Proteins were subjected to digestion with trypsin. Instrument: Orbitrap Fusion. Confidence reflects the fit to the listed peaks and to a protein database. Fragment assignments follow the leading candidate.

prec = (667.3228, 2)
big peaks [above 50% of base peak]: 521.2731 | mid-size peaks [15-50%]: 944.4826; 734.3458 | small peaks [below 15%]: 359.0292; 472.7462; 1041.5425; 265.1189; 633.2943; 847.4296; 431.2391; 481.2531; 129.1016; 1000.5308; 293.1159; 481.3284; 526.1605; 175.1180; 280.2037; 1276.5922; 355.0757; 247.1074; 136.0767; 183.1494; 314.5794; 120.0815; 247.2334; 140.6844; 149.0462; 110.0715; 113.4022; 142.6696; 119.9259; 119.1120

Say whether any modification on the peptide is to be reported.
No, none to report.

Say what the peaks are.
y1+ (175.1180), y3+ (431.2391), y5+ (633.2943), y6+ (734.3458), y7+ (847.4296), y8+ (944.4826), y8++ (472.7462), y9+ (1041.5425), y9++ (521.2731), b2+ (293.1159), a2+ (265.1189), immonium Y (136.0767)

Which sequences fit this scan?
1. EYPPITSDQQR (99%)

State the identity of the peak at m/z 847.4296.
m/z 847.4296 corresponds to y7+, i.e. the last 7 residues (ITSDQQR), charge 1+.

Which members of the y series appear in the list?
y1, y3, y5, y6, y7, y8 and y9.